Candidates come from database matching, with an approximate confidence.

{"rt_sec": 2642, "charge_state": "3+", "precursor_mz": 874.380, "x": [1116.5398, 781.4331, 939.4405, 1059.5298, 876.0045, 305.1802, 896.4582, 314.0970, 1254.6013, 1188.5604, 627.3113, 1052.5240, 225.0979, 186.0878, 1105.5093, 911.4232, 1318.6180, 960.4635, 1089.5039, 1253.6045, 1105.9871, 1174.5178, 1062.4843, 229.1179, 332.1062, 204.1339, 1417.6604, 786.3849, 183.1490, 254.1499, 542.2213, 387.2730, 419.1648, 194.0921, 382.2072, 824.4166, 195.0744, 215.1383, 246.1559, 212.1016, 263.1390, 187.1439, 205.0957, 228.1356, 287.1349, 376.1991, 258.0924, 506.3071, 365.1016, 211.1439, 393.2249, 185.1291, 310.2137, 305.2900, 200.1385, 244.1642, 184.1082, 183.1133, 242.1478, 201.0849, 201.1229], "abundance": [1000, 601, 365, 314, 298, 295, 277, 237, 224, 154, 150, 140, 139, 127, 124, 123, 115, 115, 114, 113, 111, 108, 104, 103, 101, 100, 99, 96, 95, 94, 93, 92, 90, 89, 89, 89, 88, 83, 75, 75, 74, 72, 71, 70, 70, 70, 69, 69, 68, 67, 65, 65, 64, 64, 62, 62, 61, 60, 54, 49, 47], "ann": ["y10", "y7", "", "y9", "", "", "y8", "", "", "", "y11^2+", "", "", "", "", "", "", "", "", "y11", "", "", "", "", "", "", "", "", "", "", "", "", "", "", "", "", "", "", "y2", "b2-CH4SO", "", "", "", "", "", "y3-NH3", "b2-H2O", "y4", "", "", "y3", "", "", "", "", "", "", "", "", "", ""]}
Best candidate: QM(ox)HSWDYSGPYHGYDGFAIFAR
Confidence in the match: 0.90
Elemental formula: C121H157N31O34S
Monoisotopic mass: 2620.1230 Da
Cleavages seen: 8 of 21
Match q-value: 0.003
Precursor neutral mass: 2620.118 Da
Order not fixed by the main ion series: Q1-Y11, G16-A18, A21-R22

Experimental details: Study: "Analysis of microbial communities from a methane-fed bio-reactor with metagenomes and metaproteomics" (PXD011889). The sample: organism: bioreactor microbial community (Methylocystis, Pseudoxanthomonas, Meiothermus); treatment: methane with selenate as electron acceptor. The sample was digested using trypsin. MS/MS on Q Exactive Plus, fragmentation by HCD.